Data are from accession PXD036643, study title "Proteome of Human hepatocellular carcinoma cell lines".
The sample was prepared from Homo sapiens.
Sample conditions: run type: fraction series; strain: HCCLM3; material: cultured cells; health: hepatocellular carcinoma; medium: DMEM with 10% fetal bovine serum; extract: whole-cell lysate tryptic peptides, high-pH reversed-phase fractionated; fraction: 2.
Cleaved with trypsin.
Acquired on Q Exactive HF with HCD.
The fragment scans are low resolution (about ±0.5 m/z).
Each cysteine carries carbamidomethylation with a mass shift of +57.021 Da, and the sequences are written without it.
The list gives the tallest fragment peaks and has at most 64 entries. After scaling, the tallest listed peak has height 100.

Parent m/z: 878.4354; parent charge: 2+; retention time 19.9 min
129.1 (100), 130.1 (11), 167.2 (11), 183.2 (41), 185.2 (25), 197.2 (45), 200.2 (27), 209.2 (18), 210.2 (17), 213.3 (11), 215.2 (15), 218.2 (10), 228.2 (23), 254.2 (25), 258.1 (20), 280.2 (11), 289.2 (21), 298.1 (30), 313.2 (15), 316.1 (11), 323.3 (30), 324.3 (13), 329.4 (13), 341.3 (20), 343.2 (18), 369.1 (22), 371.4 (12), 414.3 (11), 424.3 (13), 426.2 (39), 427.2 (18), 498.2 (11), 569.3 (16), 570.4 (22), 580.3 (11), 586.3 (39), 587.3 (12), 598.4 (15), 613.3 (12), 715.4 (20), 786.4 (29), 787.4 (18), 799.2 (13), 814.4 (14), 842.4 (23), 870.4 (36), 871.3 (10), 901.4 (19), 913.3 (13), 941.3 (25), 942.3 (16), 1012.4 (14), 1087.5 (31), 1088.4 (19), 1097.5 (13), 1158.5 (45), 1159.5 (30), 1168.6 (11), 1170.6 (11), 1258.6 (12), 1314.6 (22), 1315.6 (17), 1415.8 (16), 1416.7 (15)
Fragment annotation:
m/z 218.2: y2 +AK
m/z 289.2: y3 +A
m/z 426.2: y4 +H
m/z 586.3: y5 +C
m/z 715.4: y6 +E
m/z 786.4: y7 +A
m/z 901.4: y8 +D
m/z 1087.5: y10 +GE
m/z 1158.5: y11 +A
m/z 1314.6: y13 +GV
m/z 1415.8: y14 +T
m/z 814.4: y16^2+ +VL
m/z 228.2: b2 +KV
m/z 341.3: b3 +L
m/z 598.4: b6 +TGV
m/z 1170.6: b12
m/z 129.1: y1-H2O
m/z 569.3: y5-NH3
m/z 1012.4: y9-H2O
m/z 323.3: b3-H2O
m/z 424.3: b4-H2O
m/z 313.2: a3
m/z 414.3: a4
m/z 570.4: a6
m/z 200.2: a2 or y2-H2O
m/z 870.4: p-NH3^2+
m/z 587.3: y5 M+1
m/z 787.4: y7 M+1
m/z 1088.4: y10 M+1
m/z 1159.5: y11 M+1
m/z 1315.6: y13 M+1
m/z 1416.7: y14 M+1
Best candidate: KVLTGVAGEDAECHAAK
Match confidence: very high, 99%
Precursor error: -3.4 ppm
Matched intensity: 58%
Cleavages seen: 13 of 16
Source protein: Importin-7 (IPO7, O95373)
Measured neutral mass: 1754.856 Da
Residues the ladder does not order: G5-V6, G8-E9, A16-K17